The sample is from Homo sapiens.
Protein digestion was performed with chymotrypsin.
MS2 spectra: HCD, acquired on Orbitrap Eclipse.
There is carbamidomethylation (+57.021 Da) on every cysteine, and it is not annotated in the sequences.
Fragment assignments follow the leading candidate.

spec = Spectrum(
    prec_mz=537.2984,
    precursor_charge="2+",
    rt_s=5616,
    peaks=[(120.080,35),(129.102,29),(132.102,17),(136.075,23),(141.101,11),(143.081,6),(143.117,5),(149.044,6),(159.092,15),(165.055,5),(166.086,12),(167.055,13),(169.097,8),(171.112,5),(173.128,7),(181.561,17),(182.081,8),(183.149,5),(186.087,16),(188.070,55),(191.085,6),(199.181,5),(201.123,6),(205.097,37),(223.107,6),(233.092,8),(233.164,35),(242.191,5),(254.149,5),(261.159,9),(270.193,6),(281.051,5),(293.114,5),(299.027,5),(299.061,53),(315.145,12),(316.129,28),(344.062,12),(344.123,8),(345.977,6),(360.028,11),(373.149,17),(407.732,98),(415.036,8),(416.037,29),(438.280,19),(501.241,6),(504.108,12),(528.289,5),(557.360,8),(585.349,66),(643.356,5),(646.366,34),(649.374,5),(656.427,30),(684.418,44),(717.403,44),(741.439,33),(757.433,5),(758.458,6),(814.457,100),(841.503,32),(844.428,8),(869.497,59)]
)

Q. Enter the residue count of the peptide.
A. The peptide has 9 residues.

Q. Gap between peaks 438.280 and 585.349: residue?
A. That is a gap of 147.069, so it matches phenylalanine (F) (residue mass 147.068).

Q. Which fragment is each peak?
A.
m/z 120.08: Imm-F
m/z 159.09: Imm-W
m/z 205.10: y1
m/z 270.19: b2
m/z 315.15: y2-H2O
m/z 316.13: y2-NH3
m/z 373.15: y3-NH3
m/z 438.28: b4
m/z 528.29: p-H2O 2+
m/z 585.35: b5
m/z 656.43: a6
m/z 684.42: b6
m/z 741.44: b7
m/z 841.50: a8
m/z 869.50: b8

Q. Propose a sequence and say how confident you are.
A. RLPAFVGQW
Est. probability: 0.99

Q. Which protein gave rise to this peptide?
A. Collagen alpha-1(XVIII) chain (COL18A1, P39060), residues 569 to 577.

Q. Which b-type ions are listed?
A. b2, b4, b5, b6, b7 and b8.